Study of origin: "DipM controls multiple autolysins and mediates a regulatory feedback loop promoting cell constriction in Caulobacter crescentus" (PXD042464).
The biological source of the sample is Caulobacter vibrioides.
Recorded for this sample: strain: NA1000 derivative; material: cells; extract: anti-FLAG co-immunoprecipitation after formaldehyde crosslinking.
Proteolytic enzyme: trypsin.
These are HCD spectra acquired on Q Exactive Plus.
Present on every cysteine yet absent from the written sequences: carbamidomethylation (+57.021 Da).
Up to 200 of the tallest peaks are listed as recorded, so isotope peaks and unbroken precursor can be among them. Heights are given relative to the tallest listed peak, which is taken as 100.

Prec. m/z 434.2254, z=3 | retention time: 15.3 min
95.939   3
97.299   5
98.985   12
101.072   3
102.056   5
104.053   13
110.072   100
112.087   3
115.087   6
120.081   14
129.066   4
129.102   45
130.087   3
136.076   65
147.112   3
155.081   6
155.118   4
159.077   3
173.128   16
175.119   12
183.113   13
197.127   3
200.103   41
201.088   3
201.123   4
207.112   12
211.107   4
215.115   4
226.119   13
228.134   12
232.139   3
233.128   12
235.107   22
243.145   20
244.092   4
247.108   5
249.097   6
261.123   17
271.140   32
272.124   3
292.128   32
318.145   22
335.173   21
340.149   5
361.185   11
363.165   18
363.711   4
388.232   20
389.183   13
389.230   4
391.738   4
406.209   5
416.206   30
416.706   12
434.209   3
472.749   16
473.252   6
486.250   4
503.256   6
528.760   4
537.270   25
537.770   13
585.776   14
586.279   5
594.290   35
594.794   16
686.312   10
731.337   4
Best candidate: LNELGRDN(deam)GVGR 99%
PTMs: deamidation on N8
Elemental formula: C52H89N19O20
Share of listed intensity explained: 28%
Bonds covered: 8 of 11
Protein: Argininosuccinate synthase (argG, B8GXL9)
Fragment annotation: 175.119 is y1, 232.139 is y2, 388.232 is y4, 503.256 is y5, 416.206 is y8(2+), 472.749 is y9(2+), 537.270 is y10(2+), 594.290 is y11(2+), 228.134 is b2, 215.115 is y2-NH3, 528.760 is y10-NH3(2+), 585.776 is y11-NH3(2+), 211.107 is b2-NH3, 340.149 is b3-NH3, 272.124 is N(deam)GV internal, 102.056 is imm. E, 112.087 is imm. R-NH3, 416.706 is y8(2+)+i, 473.252 is y9(2+)+i, 537.770 is y10(2+)+i, 586.279 is y11-NH3(2+)+i, 594.794 is y11(2+)+i